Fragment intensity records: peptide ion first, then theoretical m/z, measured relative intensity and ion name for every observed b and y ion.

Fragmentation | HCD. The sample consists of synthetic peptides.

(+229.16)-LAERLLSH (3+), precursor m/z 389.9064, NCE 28
156.077 [54] [y1]  243.109 [11] [y2]  313.193 [5] [y5++]  343.254 [6] [b1]  350.221 [20] [b4++]  356.193 [4] [y3]  406.763 [9] [b5++]  413.233 [3] [y7++]  414.291 [9] [b2]  463.305 [23] [b6++]
469.277 [4] [y4]  506.821 [100] [b7++]  543.334 [11] [b3]  812.519 [1] [b5]  825.458 [6] [y7]

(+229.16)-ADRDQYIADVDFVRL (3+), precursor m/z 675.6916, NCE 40
132.102 [2] [y1]  286.671 [10] [b3++]  288.203 [9] [y2]  301.207 [7] [b1]  344.185 [50] [b4++]  387.271 [5] [y3]  408.214 [17] [b5++]  416.234 [20] [b2]  489.746 [22] [b6++]  534.340 [61] [y4]
546.288 [19] [b7++]  572.335 [2] [b3]  581.806 [14] [b8++]  639.320 [100] [b9++]  649.367 [11] [y5]  687.362 [18] [b4]  688.854 [9] [b10++]  746.367 [90] [b11++]  748.435 [30] [y6]  805.420 [3] [y13++]
815.421 [3] [b5]  819.902 [8] [b12++]  863.462 [11] [y7]  869.436 [3] [b13++]  934.499 [33] [y8]  978.484 [5] [b6]  1047.583 [8] [y9]  1091.568 [2] [b7]  1210.647 [3] [y10]  1277.632 [3] [b9]
1453.732 [1] [y12]  1491.728 [4] [b11]

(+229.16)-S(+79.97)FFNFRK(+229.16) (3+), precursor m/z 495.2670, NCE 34
266.692 [7] [y2++]  340.226 [49] [y3++]  376.276 [100] [y1]  397.169 [25] [b1]  397.248 [38] [y4++]  470.782 [38] [y5++]  544.237 [6] [b2]  544.316 [54] [y6++]  554.763 [9] [b6++]  691.305 [14] [b3]
805.348 [11] [b4]

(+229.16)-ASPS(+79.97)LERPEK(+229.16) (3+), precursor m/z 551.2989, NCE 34
301.207 [18] [b1]  301.689 [32] [y3++]  376.276 [32] [y1]  379.740 [42] [y4++]  388.239 [28] [b2]  444.261 [6] [y5++]  500.803 [40] [y6++]  505.318 [10] [y2]  525.763 [3] [b7++]  602.371 [100] [y3]

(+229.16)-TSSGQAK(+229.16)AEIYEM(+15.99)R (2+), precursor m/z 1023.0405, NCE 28
175.119 [53] [y1]  322.154 [100] [y2]  331.218 [30] [b1]  418.250 [18] [b2]  451.197 [16] [y3]  505.282 [15] [b3]  614.260 [22] [y4]  659.872 [9] [b9++]  690.362 [21] [b5]  716.414 [16] [b10++]
727.344 [31] [y5]  742.392 [9] [y10++]  761.399 [28] [b6]  797.946 [11] [b11++]  814.419 [13] [y12++]  856.387 [11] [y6]  857.935 [18] [y13++]  862.467 [19] [b12++]  927.424 [19] [y7]  935.985 [11] [b13++]
1118.657 [26] [b7]  1318.737 [31] [b9]  1431.821 [14] [b10]  1723.927 [19] [b12]

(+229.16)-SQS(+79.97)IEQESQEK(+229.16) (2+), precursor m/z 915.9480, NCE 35
317.202 [55] [b1]  376.276 [100] [y1]  445.261 [58] [b2]  505.318 [37] [y2]  633.377 [28] [y3]  720.409 [71] [y4]  849.452 [57] [y5]  854.386 [12] [b5]  977.510 [34] [y6]  982.444 [4] [b6]
1106.553 [43] [y7]  1111.487 [9] [b7]  1219.637 [35] [y8]

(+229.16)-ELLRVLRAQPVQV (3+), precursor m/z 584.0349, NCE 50
118.086 [21] [y1]  246.145 [9] [y2]  359.213 [90] [b1]  371.245 [54] [b4++]  420.779 [23] [b5++]  472.297 [99] [b2]  477.321 [28] [b6++]  555.371 [14] [b7++]  585.381 [40] [b3]  590.890 [100] [b8++]
654.919 [5] [b9++]  696.446 [8] [y12++]  953.635 [6] [b6]  1009.615 [7] [y9]

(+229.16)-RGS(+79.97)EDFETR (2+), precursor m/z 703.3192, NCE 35
175.119 [33] [y1]  276.167 [100] [y2]  386.271 [21] [b1]  427.684 [4] [b5++]  443.293 [5] [b2]  552.278 [57] [y4]  565.740 [4] [b7++]  667.305 [14] [y5]  796.347 [5] [y6]  854.361 [9] [b5]
1130.472 [3] [b7]

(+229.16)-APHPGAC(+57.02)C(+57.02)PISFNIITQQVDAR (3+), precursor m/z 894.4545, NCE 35
175.119 [18] [y1]  246.156 [64] [y2]  268.163 [8] [b3++]  301.207 [36] [b1]  345.200 [24] [b5++]  361.183 [6] [y3]  380.719 [20] [b6++]  398.260 [9] [b2]  460.251 [4] [y4]  460.734 [19] [b7++]
535.319 [100] [b3]  540.749 [28] [b8++]  588.310 [6] [y5]  645.818 [16] [b10++]  689.334 [4] [b11++]  716.369 [8] [y6]  760.430 [10] [b6]  762.868 [3] [b12++]  817.416 [34] [y7]  819.890 [12] [b13++]
920.461 [6] [b7]  930.500 [38] [y8]  1043.584 [13] [y9]  1080.492 [7] [b8]  1157.627 [22] [y10]  1290.628 [3] [b10]  1304.696 [17] [y11]  1391.728 [33] [y12]  1504.812 [5] [y13]  1601.865 [15] [y14]
1761.895 [2] [y15]

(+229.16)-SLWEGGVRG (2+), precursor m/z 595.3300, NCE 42
232.140 [14] [y2]  317.202 [85] [b1]  388.230 [14] [y4]  430.286 [81] [b2]  445.252 [100] [y5]  574.294 [21] [y6]  616.366 [50] [b3]  745.408 [39] [b4]  760.374 [29] [y7]  802.430 [15] [b5]
859.451 [59] [b6]  873.458 [21] [y8]  958.520 [19] [b7]

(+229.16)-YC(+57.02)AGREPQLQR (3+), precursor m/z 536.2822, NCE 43
175.119 [100] [y1]  303.178 [17] [y2]  321.190 [5] [y5++]  393.234 [51] [b1]  416.262 [19] [y3]  419.216 [29] [b5++]  483.737 [22] [b6++]  527.791 [3] [y9++]  532.263 [10] [b7++]  544.320 [18] [y4]
553.264 [62] [b2]  596.293 [30] [b8++]  607.807 [4] [y10++]  624.301 [23] [b3]  641.373 [79] [y5]  652.835 [1] [b9++]  681.323 [26] [b4]  716.864 [1] [b10++]  770.416 [13] [y6]  837.424 [1] [b5]
1063.519 [1] [b7]  1191.578 [1] [b8]

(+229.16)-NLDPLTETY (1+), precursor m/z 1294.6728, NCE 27
344.213 [5] [b1]  457.297 [8] [b2]  572.324 [100] [b3]  669.377 [3] [b4]  723.356 [8] [y6]  782.461 [14] [b5]  883.509 [9] [b6]  1012.551 [18] [b7]  1113.599 [11] [b8]